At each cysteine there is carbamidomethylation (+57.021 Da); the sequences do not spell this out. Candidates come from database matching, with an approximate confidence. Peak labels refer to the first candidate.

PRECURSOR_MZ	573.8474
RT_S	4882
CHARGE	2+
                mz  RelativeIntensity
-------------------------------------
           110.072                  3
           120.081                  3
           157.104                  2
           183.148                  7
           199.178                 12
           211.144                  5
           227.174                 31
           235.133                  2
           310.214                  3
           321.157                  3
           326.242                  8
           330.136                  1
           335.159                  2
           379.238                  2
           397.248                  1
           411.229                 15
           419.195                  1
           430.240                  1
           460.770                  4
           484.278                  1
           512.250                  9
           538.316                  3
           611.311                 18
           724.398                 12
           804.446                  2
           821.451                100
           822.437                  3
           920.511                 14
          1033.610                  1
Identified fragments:
512.250 y4
611.311 y5
724.398 y6
821.451 y7
411.229 y7^2
920.511 y8
460.770 y8^2
1033.610 y9
227.174 b2
326.242 b3
321.157 y2-NH3
199.178 a2
183.148 internal-PL-CO
211.144 internal-PL
310.214 internal-LVP
484.278 internal-PLVSS
Rank 1: LLVPLVSSYR (confidence 99%)
Chemical formula: C54H91N13O14
Theoretical neutral mass: 1145.6808 Da
Precursor error: -0.5 ppm
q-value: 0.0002
Observed mass: 1145.680 Da
Residues the ladder does not order: S7-R10

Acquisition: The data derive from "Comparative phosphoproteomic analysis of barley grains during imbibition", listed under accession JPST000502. Enzyme used for proteolysis: trypsin. Acquired on TripleTOF 5600.